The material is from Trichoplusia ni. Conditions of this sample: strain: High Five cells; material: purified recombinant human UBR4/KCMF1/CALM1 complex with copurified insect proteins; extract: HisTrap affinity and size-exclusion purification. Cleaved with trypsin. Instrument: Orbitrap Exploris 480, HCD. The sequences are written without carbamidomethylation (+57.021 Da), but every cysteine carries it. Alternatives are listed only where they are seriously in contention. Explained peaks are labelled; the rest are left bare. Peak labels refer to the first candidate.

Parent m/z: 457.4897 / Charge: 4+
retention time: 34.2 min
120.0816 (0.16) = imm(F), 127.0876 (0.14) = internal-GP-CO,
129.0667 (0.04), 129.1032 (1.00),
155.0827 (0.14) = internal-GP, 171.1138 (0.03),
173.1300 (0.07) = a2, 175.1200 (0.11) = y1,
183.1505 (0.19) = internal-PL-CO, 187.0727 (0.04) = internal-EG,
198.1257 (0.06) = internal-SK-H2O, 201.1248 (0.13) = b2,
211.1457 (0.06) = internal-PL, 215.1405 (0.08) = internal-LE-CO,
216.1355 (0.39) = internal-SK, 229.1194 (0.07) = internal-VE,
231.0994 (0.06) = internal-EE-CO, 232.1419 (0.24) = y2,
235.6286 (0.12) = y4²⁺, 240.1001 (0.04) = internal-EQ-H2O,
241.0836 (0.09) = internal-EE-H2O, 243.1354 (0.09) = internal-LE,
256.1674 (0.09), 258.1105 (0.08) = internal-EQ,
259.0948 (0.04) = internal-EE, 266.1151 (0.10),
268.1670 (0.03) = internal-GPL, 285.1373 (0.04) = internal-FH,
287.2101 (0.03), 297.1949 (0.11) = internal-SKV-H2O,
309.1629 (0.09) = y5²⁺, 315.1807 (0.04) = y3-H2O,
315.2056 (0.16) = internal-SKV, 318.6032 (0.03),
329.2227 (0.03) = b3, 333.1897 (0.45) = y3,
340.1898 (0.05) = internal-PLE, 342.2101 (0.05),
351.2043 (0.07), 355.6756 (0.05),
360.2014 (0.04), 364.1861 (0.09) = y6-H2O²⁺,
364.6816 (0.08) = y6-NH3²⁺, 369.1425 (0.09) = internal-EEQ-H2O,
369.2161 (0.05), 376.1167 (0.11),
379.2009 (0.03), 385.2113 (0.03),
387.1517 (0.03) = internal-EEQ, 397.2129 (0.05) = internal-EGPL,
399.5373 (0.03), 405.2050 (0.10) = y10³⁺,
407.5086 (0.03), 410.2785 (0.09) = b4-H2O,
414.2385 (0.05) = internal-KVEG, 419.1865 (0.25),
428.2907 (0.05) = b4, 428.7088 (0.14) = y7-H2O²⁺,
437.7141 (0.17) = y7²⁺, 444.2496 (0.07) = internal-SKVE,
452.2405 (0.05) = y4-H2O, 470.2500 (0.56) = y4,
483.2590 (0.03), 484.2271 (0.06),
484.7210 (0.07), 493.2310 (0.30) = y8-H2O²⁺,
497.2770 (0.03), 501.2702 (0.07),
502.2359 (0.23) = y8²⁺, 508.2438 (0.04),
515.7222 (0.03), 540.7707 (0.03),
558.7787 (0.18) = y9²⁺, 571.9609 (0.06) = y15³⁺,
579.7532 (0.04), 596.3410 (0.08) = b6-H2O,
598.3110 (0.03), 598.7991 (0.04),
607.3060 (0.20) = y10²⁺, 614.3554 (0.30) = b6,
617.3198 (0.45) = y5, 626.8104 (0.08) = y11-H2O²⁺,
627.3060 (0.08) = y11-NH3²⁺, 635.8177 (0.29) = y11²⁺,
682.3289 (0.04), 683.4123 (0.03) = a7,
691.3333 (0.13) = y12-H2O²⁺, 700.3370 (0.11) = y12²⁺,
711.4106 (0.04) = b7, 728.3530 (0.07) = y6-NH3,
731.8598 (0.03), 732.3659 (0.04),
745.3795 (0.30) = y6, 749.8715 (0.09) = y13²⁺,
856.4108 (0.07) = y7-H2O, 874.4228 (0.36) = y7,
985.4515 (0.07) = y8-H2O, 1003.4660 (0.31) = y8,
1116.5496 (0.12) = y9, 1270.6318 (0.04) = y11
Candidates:
- LSKVEGPLEEQFHTGR: almost certain
Modifications: none
Measured neutral mass: 1825.930 Da
Residues whose order the peaks leave open: none